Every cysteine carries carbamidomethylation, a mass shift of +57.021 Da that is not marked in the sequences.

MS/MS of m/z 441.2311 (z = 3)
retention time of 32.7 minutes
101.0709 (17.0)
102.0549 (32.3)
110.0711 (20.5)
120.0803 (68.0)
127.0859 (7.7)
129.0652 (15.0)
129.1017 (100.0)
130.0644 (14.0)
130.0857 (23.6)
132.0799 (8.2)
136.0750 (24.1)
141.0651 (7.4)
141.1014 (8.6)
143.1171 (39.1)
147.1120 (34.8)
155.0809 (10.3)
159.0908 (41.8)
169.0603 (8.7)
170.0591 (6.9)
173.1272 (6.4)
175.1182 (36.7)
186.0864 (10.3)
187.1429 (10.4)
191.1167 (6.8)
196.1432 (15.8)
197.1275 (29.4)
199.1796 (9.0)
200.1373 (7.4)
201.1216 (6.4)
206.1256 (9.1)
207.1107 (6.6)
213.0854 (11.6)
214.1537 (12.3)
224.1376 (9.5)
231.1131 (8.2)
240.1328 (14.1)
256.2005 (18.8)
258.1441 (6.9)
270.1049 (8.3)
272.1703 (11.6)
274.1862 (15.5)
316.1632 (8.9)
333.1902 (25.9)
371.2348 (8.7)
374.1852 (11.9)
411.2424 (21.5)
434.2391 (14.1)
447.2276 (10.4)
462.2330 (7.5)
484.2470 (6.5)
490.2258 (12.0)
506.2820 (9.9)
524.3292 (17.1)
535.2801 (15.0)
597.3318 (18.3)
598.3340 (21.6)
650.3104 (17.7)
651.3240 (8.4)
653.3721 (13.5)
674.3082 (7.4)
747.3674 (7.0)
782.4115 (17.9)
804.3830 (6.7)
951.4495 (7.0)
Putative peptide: IKEFGPDTTWK (99%)
Calculated monoisotopic mass: 1320.6714 Da
Cleavages seen: 8 of 10
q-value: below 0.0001
Precursor neutral mass: 1320.671 Da
Order not fixed by the main ion series: I1-E3
Assignments:
129.1017,y1-H2O+
120.0803,imm(F)
159.0908,imm(W)
147.1120,y1+
102.0549,imm(E)
333.1902,y2+
130.0857,y1-NH3+
650.3104,y5+
535.2801,y4+
434.2391,y3+
374.1852,y6++
316.1632,y2-NH3+
270.1049,int GPD
462.2330,int KEFG
951.4495,y8+
747.3674,y6+
804.3830,y7+
Probably co-isolated: QLLGQEELHVR, charge 3, m/z 441.25; its peaks: y1+ 175.1182, y2+ 274.1862, y3+ 411.2424, y4+ 524.3292, y5+ 653.3721, y6+ 782.4115

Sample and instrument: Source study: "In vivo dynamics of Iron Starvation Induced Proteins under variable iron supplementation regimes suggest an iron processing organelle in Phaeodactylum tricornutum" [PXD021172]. The material is from Phaeodactylum tricornutum. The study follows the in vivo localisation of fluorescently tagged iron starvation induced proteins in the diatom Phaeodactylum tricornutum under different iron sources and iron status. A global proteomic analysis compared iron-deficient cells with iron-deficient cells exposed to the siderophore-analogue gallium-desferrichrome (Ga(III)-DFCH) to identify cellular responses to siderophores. Sample details: material: cells. The digest was prepared with trypsin. The instrument used was Q Exactive Plus.